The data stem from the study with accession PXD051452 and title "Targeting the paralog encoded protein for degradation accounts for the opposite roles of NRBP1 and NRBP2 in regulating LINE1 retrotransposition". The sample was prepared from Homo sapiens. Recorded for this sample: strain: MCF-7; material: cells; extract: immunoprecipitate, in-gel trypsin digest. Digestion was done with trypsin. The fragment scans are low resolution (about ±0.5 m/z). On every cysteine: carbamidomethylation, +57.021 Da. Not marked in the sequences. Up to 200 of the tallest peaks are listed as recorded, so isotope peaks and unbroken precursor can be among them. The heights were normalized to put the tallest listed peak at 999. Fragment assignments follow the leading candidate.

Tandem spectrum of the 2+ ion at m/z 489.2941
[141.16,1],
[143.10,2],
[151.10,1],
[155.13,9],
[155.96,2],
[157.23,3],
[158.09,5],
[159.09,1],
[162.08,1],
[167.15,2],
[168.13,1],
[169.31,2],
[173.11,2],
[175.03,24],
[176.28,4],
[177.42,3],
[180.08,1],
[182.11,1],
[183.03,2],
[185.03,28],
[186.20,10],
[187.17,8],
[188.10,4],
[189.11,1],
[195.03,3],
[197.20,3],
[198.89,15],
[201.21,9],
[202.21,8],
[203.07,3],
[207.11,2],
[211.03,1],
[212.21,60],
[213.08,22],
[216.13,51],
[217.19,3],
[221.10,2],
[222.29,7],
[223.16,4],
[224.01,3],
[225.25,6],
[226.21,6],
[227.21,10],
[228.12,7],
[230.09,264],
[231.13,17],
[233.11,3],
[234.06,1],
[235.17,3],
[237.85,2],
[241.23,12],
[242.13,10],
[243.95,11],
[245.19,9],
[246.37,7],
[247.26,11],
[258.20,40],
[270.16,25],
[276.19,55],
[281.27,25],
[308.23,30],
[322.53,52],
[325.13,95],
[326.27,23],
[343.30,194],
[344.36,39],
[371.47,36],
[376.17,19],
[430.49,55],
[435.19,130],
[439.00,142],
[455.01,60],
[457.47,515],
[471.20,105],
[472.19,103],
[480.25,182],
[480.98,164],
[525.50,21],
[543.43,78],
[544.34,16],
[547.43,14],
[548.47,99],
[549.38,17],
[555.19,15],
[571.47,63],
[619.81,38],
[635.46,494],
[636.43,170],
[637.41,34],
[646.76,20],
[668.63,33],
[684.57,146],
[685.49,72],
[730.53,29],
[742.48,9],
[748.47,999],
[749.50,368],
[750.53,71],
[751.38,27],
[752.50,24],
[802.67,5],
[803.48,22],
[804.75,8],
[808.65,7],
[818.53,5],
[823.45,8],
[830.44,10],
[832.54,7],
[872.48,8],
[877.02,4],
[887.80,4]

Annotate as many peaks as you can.
748.47 y6; 635.46 y5; 749.50 y6 13C; 230.09 b2; 343.30 b3; 480.25 parent-H2O++; 636.43 y5 13C; 439.00 y7++; 435.19 y3; 548.47 y4; 325.13 b3-H2O; 543.43 b5; 212.21 b2-H2O; 430.49 b4; 730.53 y6-H2O; 175.03 y1; 803.48 b7; 525.50 b5-H2O; 549.38 y4 13C; 544.34 b5 13C

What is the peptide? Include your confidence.
TKLSLIM(ox)R, secure, 99%